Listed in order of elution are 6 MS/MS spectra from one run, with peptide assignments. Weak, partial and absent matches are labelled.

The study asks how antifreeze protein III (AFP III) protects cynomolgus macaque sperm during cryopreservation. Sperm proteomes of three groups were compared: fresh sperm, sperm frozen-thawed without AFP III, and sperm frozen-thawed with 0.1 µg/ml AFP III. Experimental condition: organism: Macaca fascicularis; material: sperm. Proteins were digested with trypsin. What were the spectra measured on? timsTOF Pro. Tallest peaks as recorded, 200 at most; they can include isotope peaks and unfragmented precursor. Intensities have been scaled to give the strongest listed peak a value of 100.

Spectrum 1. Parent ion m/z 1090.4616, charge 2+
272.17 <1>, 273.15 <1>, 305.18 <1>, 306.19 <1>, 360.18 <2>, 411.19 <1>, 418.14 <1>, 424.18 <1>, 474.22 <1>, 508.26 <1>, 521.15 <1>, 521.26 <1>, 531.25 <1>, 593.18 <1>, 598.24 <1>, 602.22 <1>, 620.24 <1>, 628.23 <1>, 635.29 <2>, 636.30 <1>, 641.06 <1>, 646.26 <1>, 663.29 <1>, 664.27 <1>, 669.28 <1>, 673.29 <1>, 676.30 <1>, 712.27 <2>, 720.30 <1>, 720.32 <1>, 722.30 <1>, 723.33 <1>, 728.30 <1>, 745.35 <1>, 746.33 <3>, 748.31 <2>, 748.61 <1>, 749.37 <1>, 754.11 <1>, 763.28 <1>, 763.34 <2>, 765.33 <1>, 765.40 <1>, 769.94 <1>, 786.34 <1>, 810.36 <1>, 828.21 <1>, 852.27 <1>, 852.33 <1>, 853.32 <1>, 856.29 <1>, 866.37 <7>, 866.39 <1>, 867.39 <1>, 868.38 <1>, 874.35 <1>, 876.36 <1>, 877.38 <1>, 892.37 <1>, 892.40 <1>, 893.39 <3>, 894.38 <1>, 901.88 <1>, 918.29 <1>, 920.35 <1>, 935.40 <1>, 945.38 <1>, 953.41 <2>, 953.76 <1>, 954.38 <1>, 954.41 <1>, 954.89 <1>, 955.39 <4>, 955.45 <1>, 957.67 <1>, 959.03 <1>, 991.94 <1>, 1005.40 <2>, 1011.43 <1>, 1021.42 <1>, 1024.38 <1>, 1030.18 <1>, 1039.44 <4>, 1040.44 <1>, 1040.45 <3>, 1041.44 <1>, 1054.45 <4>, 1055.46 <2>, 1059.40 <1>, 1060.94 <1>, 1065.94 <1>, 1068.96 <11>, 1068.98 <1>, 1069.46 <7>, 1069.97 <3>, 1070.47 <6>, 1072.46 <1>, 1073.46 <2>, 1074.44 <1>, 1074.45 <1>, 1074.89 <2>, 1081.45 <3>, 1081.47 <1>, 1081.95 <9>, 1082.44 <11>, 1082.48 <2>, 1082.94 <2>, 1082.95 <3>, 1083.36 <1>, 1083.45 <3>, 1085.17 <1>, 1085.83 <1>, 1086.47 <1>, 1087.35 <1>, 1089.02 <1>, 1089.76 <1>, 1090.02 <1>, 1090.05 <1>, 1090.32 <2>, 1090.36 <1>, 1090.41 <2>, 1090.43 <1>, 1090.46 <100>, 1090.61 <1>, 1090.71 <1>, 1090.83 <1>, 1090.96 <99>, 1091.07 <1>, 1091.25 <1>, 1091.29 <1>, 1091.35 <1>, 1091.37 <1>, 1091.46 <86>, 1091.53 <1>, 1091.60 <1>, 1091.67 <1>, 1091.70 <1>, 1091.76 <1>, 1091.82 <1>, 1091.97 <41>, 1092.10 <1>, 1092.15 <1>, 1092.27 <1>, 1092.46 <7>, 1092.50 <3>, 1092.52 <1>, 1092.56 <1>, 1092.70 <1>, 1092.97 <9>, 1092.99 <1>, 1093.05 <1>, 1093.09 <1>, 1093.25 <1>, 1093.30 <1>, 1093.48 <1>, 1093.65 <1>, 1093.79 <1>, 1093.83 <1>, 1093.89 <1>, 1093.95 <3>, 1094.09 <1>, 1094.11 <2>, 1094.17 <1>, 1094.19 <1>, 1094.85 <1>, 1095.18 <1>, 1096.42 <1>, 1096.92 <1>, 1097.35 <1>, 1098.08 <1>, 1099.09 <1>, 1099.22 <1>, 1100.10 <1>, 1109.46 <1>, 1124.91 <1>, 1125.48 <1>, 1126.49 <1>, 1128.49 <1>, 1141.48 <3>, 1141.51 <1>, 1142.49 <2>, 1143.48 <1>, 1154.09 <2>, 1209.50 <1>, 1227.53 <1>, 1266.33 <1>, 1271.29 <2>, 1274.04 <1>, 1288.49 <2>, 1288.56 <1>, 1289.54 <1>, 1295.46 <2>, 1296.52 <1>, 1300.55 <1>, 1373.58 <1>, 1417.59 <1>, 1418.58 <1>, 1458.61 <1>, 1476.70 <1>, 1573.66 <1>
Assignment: [+43.0058]-TKSC[+57.0215]SGVEFSTSGSSNTDTGK, uncertain; TK[+43.0058]SC[+57.0215]SGVEFSTSGSSNTDTGK, outside chance
The fragments leave the site open.
What each peak is, assuming the first:
305.18: y3
521.26: y5
635.29: y6
866.39: y9
953.41: y10
1054.45: y11
1141.48: y12
1288.56: y13
1417.59: y14
1573.66: y16
954.38: y19++
360.18: b3
664.27: b6
763.34: b7
892.40: b8
1039.44: b9
1227.53: b11
1458.61: b14
935.40: y10-H2O
901.88: y18-H2O++
945.38: y19-H2O++
646.26: b6-H2O
874.35: b8-H2O
1021.42: b9-H2O
1109.46: b10-NH3
1209.50: b11-H2O
1296.52: b12-H2O
1081.45: p-H2O++
1081.95: p-NH3++
1090.46: p++
867.39: y9 isotope
954.41: y10 isotope
1040.44: b9 isotope
1041.44: b9 2nd isotope
1055.46: y11 isotope
1142.49: y12 isotope
1418.58: y14 isotope

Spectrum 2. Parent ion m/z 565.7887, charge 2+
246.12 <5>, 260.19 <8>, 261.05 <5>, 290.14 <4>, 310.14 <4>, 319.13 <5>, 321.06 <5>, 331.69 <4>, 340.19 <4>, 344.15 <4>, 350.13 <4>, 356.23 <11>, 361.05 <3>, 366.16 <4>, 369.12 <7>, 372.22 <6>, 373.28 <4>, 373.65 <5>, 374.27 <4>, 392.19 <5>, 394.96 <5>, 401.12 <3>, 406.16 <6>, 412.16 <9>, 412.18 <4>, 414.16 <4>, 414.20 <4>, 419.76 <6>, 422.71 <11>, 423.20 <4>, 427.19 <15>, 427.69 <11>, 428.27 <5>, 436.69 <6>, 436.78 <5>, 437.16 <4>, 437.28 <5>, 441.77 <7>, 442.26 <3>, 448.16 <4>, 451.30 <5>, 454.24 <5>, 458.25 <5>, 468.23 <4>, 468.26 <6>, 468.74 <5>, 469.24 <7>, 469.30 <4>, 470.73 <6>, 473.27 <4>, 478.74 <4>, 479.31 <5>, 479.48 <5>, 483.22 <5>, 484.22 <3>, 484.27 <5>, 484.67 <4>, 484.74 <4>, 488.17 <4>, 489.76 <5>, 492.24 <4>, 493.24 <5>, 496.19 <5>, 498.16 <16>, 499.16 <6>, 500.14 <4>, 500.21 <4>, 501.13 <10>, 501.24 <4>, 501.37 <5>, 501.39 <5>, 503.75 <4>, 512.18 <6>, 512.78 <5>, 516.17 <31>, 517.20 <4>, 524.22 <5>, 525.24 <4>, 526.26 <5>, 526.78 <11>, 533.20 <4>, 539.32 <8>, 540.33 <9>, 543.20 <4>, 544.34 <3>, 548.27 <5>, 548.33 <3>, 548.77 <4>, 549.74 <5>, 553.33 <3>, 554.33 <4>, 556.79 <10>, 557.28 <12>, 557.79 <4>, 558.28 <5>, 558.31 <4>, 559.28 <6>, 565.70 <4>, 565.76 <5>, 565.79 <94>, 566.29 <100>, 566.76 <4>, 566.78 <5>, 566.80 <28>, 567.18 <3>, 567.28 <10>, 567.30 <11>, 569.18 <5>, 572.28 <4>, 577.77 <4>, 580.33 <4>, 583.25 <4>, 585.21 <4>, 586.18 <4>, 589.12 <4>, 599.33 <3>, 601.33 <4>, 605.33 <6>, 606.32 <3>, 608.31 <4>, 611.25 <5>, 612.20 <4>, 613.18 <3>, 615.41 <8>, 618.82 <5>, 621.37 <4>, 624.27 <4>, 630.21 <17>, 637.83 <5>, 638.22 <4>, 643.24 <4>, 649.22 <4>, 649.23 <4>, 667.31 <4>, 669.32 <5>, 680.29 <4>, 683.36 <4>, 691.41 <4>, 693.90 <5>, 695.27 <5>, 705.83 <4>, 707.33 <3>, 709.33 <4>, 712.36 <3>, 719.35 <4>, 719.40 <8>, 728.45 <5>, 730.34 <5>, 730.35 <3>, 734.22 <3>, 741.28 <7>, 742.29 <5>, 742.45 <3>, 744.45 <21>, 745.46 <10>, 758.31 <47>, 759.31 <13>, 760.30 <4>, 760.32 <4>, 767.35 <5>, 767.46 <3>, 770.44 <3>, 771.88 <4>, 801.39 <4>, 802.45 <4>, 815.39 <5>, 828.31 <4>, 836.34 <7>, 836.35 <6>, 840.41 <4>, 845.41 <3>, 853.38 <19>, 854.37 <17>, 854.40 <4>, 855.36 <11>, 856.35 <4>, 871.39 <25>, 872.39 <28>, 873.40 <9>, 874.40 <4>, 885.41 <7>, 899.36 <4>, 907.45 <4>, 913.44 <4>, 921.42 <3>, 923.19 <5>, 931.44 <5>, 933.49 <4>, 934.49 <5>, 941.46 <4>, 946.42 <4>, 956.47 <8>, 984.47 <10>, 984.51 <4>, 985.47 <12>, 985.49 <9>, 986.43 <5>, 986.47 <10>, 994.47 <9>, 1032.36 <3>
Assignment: C[+39.9949]DKENKILK, favoured
What each peak is:
260.19: y2
373.28: y3
501.37: y4
615.41: y5
744.45: y6
436.78: y7++
516.17: b4
630.21: b5
758.31: b6
871.39: b7
984.47: b8
428.27: y7-NH3++
369.12: b3-H2O
498.16: b4-H2O
612.20: b5-H2O
613.18: b5-NH3
741.28: b6-NH3
853.38: b7-H2O
854.37: b7-NH3
427.19: b7-H2O++
488.17: a4
956.47: a8
556.79: p-H2O++
557.28: p-NH3++
565.79: p++
469.30: int. NKIL
427.69: b7-H2O++ isotope
557.79: p-NH3++ isotope
566.29: p++ isotope
566.80: p++ 2nd isotope
567.30: p++ 3rd isotope
742.29: b6-NH3 isotope
745.46: y6 isotope
759.31: b6 isotope

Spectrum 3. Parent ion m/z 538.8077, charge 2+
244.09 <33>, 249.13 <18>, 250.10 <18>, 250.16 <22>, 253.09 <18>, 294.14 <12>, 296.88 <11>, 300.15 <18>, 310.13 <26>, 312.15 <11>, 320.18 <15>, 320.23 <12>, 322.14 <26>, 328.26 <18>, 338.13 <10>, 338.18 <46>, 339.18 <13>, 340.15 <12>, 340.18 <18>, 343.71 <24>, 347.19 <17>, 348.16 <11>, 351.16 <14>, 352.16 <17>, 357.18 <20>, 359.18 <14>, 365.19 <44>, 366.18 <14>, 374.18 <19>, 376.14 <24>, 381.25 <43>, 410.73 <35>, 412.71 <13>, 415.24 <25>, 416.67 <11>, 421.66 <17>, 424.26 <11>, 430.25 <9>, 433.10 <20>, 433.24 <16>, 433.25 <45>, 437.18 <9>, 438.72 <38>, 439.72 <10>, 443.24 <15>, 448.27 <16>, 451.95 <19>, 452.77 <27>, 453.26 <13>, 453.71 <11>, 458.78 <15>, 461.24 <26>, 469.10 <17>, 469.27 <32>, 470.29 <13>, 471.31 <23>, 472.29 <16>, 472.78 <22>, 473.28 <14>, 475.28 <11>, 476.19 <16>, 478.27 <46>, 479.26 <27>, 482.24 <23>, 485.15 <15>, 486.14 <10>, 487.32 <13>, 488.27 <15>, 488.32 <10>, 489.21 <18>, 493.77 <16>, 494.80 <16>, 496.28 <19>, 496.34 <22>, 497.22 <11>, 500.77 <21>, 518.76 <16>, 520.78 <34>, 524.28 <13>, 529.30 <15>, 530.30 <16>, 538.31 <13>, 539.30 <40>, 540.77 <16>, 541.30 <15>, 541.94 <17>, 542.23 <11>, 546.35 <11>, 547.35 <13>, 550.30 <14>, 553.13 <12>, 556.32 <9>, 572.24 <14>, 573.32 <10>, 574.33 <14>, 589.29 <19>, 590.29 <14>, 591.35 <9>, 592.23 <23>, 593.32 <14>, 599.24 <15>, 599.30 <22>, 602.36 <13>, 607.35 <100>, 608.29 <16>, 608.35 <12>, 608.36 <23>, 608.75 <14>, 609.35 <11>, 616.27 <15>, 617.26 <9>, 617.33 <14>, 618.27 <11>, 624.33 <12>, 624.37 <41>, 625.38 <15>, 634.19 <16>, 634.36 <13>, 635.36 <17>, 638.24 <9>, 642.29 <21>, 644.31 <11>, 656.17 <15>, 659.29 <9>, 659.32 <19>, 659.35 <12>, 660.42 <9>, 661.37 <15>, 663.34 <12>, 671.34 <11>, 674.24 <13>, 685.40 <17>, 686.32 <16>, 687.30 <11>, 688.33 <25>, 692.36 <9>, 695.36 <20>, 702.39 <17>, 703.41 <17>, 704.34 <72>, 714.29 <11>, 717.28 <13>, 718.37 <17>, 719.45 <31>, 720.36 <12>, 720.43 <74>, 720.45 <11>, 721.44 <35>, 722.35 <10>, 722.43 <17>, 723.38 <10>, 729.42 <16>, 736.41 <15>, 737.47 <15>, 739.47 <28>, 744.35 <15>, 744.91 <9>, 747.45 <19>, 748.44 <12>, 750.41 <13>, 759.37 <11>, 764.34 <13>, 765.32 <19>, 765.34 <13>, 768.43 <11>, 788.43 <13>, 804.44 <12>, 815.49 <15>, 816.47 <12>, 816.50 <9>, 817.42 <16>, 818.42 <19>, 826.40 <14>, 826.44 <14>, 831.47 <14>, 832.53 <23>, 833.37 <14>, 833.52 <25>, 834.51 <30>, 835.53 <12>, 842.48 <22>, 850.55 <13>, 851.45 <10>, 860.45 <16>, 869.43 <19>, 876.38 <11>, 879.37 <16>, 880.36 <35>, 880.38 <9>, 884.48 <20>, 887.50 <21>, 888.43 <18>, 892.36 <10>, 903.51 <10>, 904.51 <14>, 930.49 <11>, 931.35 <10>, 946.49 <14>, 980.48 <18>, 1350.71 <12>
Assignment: no confident match

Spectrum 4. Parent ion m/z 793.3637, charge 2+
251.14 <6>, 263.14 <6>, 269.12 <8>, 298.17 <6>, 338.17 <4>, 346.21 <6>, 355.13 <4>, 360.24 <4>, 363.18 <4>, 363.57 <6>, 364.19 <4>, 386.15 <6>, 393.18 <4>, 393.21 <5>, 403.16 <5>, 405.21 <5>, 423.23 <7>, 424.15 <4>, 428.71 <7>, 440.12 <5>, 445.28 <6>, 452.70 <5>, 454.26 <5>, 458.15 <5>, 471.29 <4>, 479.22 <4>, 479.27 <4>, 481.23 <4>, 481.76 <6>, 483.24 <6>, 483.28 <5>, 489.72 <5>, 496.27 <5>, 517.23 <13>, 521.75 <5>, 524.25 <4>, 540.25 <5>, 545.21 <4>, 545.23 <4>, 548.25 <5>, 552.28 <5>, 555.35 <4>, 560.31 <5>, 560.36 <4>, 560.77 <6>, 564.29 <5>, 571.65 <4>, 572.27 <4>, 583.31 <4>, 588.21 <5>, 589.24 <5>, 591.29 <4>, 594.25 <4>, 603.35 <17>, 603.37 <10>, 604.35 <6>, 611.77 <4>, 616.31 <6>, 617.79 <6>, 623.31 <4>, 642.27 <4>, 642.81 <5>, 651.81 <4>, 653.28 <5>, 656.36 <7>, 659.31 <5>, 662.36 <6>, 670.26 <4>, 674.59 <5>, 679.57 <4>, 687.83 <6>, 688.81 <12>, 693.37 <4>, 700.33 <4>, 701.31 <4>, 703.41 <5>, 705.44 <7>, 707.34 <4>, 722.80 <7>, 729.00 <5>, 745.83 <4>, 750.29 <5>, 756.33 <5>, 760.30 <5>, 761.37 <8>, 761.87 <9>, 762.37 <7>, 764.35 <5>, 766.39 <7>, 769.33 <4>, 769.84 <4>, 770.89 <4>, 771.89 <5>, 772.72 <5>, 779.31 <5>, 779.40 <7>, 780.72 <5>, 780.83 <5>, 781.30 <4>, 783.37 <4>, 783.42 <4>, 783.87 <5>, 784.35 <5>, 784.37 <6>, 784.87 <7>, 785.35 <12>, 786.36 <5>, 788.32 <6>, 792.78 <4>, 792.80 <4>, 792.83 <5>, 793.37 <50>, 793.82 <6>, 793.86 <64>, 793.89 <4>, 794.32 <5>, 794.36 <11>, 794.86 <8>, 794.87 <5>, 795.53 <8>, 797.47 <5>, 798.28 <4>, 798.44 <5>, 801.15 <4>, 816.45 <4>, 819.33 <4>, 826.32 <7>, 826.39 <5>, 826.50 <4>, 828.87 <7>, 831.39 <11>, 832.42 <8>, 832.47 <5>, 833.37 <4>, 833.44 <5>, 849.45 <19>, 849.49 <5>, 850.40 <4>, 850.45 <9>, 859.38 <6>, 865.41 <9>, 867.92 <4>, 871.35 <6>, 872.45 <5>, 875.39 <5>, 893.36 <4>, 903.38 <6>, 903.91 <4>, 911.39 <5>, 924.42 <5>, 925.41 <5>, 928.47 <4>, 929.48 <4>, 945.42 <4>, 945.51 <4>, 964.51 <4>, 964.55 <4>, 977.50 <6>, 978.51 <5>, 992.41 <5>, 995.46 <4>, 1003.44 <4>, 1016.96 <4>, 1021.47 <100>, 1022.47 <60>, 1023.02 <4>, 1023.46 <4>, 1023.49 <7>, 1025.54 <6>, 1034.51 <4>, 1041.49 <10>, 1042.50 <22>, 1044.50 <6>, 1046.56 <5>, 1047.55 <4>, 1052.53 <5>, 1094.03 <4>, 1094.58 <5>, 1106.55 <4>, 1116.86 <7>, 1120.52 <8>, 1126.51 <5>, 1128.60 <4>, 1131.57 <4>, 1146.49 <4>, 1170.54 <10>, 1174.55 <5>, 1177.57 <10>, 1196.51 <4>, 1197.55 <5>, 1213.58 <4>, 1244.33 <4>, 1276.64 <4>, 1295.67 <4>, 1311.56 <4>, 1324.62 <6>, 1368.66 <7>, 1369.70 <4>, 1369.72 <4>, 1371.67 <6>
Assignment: PGGGFEPNFM[+15.9949]LFEK, uncertain
What each peak is:
423.23: y3
1041.49: y8
1170.54: y9
659.31: y10++
687.83: y11++
269.12: b4
545.23: b6
756.33: b8
903.38: b9
405.21: y3-H2O
977.50: y8-CH4SO
1023.49: y8-H2O
1106.55: y9-CH4SO
707.34: y12-H2O++
1146.49: b11-NH3
761.37: p-CH4SO++
784.37: p-H2O++
793.37: p++
761.87: p-CH4SO++ isotope
762.37: p-CH4SO++ 2nd isotope
784.87: p-H2O++ isotope
793.86: p++ isotope
794.36: p++ 2nd isotope
794.86: p++ 3rd isotope
978.51: y8-CH4SO isotope

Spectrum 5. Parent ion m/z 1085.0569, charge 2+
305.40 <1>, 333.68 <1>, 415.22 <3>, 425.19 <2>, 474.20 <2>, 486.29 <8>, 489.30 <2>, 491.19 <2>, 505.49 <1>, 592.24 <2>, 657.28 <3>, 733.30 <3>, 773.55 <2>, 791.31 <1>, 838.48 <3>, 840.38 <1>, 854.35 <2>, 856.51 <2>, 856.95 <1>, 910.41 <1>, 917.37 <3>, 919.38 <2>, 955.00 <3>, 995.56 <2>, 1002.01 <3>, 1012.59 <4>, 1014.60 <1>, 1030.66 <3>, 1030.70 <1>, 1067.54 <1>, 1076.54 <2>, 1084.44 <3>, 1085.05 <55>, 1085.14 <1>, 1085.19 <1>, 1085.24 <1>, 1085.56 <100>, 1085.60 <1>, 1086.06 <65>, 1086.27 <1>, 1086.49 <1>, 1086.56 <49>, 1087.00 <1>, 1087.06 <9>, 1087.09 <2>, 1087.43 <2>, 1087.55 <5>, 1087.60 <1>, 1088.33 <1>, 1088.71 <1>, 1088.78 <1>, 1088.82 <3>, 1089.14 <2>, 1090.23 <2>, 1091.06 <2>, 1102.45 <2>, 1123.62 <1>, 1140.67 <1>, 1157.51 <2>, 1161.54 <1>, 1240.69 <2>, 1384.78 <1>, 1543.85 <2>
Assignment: NFYTTSAMLQGVLEKPLEK, probable
Formula: C98H157N23O30S | Precursor mass error: -9.0 ppm | Backbone bonds with an ion: 6 of 18
What each peak is:
486.29: y4
856.51: y7
1012.59: y9
1140.67: y10
1384.78: y12
425.19: b3
1157.51: b10
995.56: y9-NH3
1123.62: y10-NH3
1076.54: p-NH3++
1085.05: p++

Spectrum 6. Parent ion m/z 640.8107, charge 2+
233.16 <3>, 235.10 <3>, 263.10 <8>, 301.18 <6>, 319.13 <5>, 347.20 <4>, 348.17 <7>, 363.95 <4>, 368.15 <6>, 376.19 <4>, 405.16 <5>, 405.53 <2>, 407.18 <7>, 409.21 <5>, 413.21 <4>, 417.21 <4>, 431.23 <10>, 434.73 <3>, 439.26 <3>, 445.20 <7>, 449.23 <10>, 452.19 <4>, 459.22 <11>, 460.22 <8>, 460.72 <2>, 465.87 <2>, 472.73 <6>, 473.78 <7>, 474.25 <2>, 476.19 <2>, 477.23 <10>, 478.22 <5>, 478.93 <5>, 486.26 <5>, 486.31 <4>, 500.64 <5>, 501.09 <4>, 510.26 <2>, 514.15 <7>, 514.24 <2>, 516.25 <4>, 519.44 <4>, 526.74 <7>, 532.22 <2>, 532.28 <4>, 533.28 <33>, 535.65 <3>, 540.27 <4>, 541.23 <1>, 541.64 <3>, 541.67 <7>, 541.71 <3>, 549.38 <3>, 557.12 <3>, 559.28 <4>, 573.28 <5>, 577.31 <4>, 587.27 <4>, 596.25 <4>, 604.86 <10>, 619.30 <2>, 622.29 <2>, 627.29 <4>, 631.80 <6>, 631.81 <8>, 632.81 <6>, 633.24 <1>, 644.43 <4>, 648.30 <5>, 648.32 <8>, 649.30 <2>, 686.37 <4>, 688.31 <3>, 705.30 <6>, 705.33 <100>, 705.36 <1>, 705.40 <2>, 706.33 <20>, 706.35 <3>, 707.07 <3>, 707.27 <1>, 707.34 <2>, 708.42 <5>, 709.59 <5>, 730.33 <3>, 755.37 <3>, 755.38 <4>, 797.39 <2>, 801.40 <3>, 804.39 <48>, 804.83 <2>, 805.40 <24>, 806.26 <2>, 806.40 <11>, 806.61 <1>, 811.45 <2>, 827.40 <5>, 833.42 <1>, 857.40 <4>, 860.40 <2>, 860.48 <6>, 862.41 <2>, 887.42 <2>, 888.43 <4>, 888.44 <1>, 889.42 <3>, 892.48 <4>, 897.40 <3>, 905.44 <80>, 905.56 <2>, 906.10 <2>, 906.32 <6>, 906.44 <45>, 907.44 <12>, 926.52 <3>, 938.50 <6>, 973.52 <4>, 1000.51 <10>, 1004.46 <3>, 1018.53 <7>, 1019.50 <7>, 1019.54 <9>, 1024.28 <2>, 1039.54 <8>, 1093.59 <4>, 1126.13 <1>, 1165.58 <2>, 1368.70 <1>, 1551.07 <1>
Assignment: N[+0.9840]FLTVGDWTAR, secure
Formula: C58H85N15O18 | Precursor mass error: -10.0 ppm | Backbone bonds with an ion: 8 of 10
What each peak is:
347.20: y3
533.28: y4
648.32: y5
705.33: y6
804.39: y7
905.44: y8
1018.53: y9
1165.58: y10
263.10: b2
376.19: b3
477.23: b4
516.25: y4-NH3
688.31: y6-NH3
887.42: y8-H2O
888.43: y8-NH3
1000.51: y9-H2O
459.22: b4-H2O
559.28: b5-NH3
730.33: b7-H2O
235.10: a2
449.23: a4
631.81: p-H2O++
706.33: y6 isotope
805.40: y7 isotope
806.40: y7 2nd isotope
1019.54: y9 isotope